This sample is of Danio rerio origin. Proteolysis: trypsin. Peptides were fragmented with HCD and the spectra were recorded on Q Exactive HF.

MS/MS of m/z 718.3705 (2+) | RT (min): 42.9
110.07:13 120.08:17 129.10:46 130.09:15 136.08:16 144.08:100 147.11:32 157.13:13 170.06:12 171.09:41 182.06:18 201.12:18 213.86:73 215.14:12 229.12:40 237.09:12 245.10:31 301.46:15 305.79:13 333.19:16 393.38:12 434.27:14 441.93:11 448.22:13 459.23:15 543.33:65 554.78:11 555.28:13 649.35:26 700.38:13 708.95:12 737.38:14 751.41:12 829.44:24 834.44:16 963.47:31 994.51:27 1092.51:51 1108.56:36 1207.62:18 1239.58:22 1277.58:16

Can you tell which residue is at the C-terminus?
That is lysine (K).

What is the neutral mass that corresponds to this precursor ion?
1434.726 Da = 2 × (m/z − 1.00728).

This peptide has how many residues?
Length: 13 residues.

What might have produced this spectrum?
- IDVNGDAAHPLWK (very high)

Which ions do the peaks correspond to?
147.11 y(1), 333.19 y(2), 543.33 y(4), 994.51 y(9), 1108.56 y(10), 554.78 y(10)++, 1207.62 y(11), 229.12 b(2), 129.10 y(1)-H2O, 130.09 y(1)-NH3, 201.12 a(2), 110.07 immonium H, 555.28 y(10)++ isotope

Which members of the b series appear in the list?
b2.

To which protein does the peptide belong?
Glutathione peroxidase (gpx4b, A0A8M1N743), residues 127 to 139.

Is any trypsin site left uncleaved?
Missed cleavages: none.